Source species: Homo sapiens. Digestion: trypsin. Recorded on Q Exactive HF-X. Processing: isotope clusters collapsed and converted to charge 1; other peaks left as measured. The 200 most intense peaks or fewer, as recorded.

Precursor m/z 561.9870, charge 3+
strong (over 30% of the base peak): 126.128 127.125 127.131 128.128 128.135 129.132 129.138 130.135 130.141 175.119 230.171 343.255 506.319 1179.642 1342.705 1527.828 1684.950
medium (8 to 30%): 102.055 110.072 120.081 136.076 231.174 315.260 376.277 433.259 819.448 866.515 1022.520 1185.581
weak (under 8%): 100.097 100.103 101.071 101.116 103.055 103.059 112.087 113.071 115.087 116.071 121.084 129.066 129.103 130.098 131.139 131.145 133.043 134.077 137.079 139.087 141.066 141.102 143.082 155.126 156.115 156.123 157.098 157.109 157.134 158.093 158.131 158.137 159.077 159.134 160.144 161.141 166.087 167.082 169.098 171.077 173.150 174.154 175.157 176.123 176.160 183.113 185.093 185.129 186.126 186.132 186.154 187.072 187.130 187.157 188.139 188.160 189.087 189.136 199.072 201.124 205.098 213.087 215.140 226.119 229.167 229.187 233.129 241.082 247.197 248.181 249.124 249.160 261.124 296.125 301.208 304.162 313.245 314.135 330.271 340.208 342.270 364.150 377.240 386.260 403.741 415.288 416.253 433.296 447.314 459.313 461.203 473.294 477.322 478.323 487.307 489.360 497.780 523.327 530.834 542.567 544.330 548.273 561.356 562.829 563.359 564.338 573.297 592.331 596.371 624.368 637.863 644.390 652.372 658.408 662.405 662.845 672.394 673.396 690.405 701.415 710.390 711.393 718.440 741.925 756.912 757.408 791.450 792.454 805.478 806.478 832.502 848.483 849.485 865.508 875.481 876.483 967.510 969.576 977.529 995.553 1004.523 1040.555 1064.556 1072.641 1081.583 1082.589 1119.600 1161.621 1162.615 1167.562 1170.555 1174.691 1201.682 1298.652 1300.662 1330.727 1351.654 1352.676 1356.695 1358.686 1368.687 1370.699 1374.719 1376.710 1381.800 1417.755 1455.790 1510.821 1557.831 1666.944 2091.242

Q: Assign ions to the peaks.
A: y1 +R = 175.119; y2 +E = 304.162; y4 +GK(tmt) = 718.440; y5 +F = 865.508; y5^2 = 433.259; y6^2 +E = 497.780; y7 +S = 1081.583; b1 +(tmt)-I = 343.255; b2 +Y = 506.319; b4 +PS = 690.405; b5 +E = 819.448; y1-18 = 157.109; y1-17 = 158.093; y3-17 = 644.390; y4-17 = 701.415; y5-17 = 848.483; y6-17 = 977.529; y7-17 = 1064.556; y8-17 = 1161.621; y9-17^2 = 662.845; b4-18 = 672.394; a1 = 315.260; a2 = 478.323; a4 = 662.405; a5 = 791.450; internal PSE-18 = 296.125; internal PSE = 314.135; internal SEF = 364.150; internal PSEF = 461.203; internal GK(tmt)E = 544.330; internal PSEFGK(tmt) = 875.481; immonium E = 102.055; immonium R-17 = 112.087; immonium F = 120.081; immonium Y = 136.076; whole tag = 230.171; reporter = 126.128; reporter = 127.125; reporter = 127.131; reporter = 128.128; reporter = 128.135; reporter = 129.132; reporter = 129.138; reporter = 130.135; reporter = 130.141; reporter = 131.139; reporter = 131.145; immonium E isotope = 103.059; immonium F isotope = 121.084; immonium Y isotope = 137.079; y1 isotope = 176.123; whole tag isotope = 231.174; y5-17 isotope = 849.485; y8-17 isotope = 1162.615

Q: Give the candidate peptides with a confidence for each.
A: (tmt)-IYPSEFGK(tmt)ER (very strong)

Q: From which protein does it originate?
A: ESF1 homolog (ESF1, Q9H501), residues 384 to 393.

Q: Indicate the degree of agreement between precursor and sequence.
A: Using the theoretical m/z of 561.9872, one obtains an error of -0.3 ppm.